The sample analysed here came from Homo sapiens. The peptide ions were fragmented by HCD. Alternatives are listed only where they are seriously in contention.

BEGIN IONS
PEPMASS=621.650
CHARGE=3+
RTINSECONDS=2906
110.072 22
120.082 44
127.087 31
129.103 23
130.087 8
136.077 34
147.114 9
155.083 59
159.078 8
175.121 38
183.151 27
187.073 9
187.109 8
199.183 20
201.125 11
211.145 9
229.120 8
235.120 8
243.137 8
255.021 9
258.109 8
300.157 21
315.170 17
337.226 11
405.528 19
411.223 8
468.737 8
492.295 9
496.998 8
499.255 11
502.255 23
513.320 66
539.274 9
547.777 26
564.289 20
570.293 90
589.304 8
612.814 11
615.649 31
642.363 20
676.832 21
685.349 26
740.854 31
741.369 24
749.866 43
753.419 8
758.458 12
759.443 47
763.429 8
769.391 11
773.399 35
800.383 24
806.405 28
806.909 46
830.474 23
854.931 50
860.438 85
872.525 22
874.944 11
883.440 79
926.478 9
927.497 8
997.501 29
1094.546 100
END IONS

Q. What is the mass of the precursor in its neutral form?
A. 1861.928 Da, i.e. (m/z − 1.00728) × 3.

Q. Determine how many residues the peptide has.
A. 16 residues.

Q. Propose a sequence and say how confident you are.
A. PGPLEQFPHSMEPQLR
Confidence in the match: confident, 99%

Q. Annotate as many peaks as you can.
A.
1094.546 → y9
570.293 → y14+++
860.438 → y7
883.440 → y15++
513.320 → y4
155.083 → b2
854.931 → y14++
806.909 → y13++ M+1
120.082 → immonium F
749.866 → y12++
175.121 → y1
773.399 → y6
127.087 → a2
615.649 → precursor-H2O+++
740.854 → y12-H2O++
997.501 → y8
806.405 → y13++
183.151 → internal-PL-CO
685.349 → y11++
547.777 → y9++
502.255 → b9++
110.072 → immonium H
676.832 → y11-NH3++
642.363 → y5
874.944 → y15-NH3++
769.391 → b7
499.255 → y8++
211.145 → internal-PL
539.274 → y9-NH3++
235.120 → internal-PH
243.137 → internal-LE
258.109 → internal-EQ